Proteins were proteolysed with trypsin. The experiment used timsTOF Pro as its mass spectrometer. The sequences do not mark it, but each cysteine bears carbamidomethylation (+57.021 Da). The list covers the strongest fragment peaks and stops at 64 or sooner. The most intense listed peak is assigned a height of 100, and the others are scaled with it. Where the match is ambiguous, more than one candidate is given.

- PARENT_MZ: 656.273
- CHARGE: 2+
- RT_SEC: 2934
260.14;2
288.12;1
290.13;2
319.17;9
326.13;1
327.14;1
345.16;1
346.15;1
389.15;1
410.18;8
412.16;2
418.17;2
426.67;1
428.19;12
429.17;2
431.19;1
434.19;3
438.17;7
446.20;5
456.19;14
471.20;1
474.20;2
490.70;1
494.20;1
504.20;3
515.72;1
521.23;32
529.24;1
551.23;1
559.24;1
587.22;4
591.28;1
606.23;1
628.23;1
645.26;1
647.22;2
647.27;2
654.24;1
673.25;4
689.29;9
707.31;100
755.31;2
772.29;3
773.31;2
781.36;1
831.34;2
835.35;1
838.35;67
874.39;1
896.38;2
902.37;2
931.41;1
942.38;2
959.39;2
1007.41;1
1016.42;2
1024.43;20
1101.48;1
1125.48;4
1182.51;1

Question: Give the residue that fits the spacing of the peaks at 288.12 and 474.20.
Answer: The gap equals 186.08 and corresponds to tryptophan (W), which has a residue mass of 186.08.

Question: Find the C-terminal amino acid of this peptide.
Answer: Arginine, written R.

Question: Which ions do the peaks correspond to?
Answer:
mz,ion
319.17,y(3) +GSR
434.19,y(4) +D
521.23,y(5) +S
707.31,y(6) +W
838.35,y(7) +M
1024.43,y(8) +W
1125.48,y(9) +T
288.12,b(3) +EGT
474.20,b(4) +W
504.20,y(5)-NH3
345.16,y(6)-H2O 2+
1007.41,y(8)-NH3
456.19,b(4)-H2O
587.22,b(5)-H2O
773.31,b(6)-H2O
446.20,a(4)
647.27,precursor-H2O 2+
389.15,int. WSD

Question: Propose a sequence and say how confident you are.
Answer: EGTWMWSDGSR
Posterior probability: 99%
Competing matches: none found

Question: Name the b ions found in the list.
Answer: b3 and b4.

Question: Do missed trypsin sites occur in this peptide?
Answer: No site was missed.